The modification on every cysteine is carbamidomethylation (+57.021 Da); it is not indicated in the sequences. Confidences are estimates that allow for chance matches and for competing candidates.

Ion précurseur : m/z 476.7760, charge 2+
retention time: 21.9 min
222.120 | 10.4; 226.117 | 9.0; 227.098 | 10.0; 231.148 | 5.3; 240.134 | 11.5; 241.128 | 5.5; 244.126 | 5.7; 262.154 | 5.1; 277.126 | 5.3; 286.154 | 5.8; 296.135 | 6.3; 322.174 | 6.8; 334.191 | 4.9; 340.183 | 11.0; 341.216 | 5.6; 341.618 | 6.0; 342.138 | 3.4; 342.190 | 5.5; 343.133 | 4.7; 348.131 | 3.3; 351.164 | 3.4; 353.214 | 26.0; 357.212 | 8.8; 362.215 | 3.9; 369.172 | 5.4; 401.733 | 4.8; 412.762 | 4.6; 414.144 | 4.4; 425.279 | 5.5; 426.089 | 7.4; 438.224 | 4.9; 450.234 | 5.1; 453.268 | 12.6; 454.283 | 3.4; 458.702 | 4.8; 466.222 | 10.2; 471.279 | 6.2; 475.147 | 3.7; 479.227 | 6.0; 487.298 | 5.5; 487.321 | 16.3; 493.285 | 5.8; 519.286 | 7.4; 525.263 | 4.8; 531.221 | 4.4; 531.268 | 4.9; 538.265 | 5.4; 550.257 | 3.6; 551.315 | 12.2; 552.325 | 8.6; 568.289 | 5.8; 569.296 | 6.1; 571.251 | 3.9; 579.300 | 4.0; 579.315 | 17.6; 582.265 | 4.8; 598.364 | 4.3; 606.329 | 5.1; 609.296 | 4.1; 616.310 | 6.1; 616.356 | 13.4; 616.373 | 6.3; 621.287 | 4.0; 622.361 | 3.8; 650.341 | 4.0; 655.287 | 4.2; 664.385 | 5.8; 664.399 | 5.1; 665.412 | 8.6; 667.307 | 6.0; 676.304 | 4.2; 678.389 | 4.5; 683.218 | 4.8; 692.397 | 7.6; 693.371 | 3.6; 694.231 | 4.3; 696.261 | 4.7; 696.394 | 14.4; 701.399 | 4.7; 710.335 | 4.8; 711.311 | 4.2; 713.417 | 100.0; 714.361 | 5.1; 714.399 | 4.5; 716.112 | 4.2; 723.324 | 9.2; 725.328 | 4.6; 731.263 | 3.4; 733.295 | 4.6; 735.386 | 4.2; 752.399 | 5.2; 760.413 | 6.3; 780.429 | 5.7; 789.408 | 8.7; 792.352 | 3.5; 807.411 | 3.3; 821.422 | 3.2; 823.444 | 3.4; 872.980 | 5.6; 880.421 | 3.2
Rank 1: (pyro)-QKPELLNK (99%)
Molecular formula: C43H73N11O13
Precursor mass error: -1.6 ppm
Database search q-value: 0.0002
From protein: FACT complex subunit SPT16 (SUPT16H, Q9Y5B9)
Position in protein: 336-343
Species: Homo sapiens
Observed mass: 951.537 Da
Order not shown by the fragments: Q1-K2, N7-K8
Assigned peaks: 487.32 = y4, 616.37 = y5 +E, 713.42 = y6 +P, 357.21 = y6++, 240.13 = b2 +(pyro)-QK, 466.22 = b4 +PE, 579.32 = b5 +L, 692.40 = b6 +L, 244.13 = y2-NH3, 598.36 = y5-H2O, 696.39 = y6-NH3, 222.12 = b2-H2O, 789.41 = b7-NH3, 551.32 = a5, 664.40 = a6, 322.17 = internal PEL-H2O, 340.18 = internal PEL, 341.22 = internal LLN, 453.27 = internal PELL

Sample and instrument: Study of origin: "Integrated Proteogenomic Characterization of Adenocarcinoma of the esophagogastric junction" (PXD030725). The sample under study is from Homo sapiens. Experimental condition: material: esophagogastric junction tissue. The protease here was trypsin. Instrument of acquisition: autoflex.